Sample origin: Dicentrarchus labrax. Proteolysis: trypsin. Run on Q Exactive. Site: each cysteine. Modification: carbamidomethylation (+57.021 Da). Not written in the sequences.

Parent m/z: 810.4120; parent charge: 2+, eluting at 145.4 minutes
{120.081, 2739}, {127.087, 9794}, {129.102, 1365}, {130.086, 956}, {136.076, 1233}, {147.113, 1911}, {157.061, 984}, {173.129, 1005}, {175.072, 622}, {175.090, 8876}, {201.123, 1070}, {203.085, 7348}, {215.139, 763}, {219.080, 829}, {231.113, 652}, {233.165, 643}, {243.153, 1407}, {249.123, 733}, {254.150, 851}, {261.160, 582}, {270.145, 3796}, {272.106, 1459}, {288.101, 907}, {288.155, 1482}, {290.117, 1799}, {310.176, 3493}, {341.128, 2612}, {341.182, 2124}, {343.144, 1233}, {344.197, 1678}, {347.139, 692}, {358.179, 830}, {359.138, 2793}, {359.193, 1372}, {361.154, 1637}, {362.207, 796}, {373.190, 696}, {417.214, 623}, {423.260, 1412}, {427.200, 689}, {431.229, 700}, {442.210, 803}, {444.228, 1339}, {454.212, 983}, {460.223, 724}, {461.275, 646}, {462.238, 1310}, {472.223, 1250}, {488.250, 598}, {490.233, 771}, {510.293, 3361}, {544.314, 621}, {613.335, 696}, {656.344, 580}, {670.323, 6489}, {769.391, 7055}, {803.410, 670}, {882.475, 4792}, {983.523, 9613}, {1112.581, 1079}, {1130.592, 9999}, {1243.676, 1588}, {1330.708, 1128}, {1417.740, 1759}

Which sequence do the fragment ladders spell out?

The 2+ precursor at m/z 810.4120 corresponds to a neutral mass of 1618.809 Da.

For the y series, read from the C-terminus and start from water plus a proton (19.018):
y1 147.113: +128.095 = K
y2 310.176: +163.063 = Y
y3 423.260: +113.084 = L/I
y4 510.293: +87.033 = S
y5 670.323: +160.030 = C(+57.02)
y6 769.391: +99.068 = V
y7 882.475: +113.084 = L/I
y8 983.523: +101.048 = T
y9 1130.592: +147.069 = F
y10 1243.676: +113.084 = L/I
y11 1330.708: +87.032 = S
y12 1417.740: +87.032 = S
Difference between MH+ and the last y ion: 202.08 = possibly A + M, or D + S, or T + T

The b series is read from the N-terminus and starts from a proton (1.007):
b2 203.085: +202.078 = possibly A + M, or D + S, or T + T
b3 290.117: +87.032 = S
b5 490.233: +200.116 = possibly L/I + S, or T + V

Sequence with mass gaps: [202.078 Da]SSLFTLVCSLYK. Read L as L or I.

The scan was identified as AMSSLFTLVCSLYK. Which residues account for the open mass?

202.078 = AM (calculated 202.078)
Total: 1618.810 Da calculated, 1618.809 Da from the precursor.

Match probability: 99%
Peaks accounted for: 1130.592 y_9, 983.523 y_8, 175.090 a_2, 203.085 b_2, 769.391 y_6, 670.323 y_5, 882.475 y_7, 270.145 int. SSL-H2O, 310.176 y_2, 510.293 y_4, 359.138 b_4-H2O, 120.081 Imm-F, 147.113 y_1, 290.117 b_3, 1417.740 y_12, 344.197 int. LFT-H2O, 361.154 int. CSL, 1243.676 y_10, 288.155 int. SSL, 272.106 b_3-H2O, 423.260 y_3, 129.102 y_1-H2O, 462.238 a_5, 472.223 b_5-H2O, 136.076 Imm-Y, 343.144 int. CSL-H2O, 1330.708 y_11, 1112.581 y_9-H2O, 201.123 int. SL, 173.129 int. SL-CO, 157.061 int. SS-H2O, 130.086 y_1-NH3, 219.080 int. MS, 362.207 int. LFT, 490.233 b_5, 215.139 int. TL, 249.123 int. FT, 460.223 int. LVCS, 613.335 y_10-H2O^2, 373.190 int. LVC, 347.139 int. VCS, 231.113 int. FT-H2O, 461.275 int. FTLV, 233.165 int. LF-CO, 175.072 int. SS, 261.160 int. LF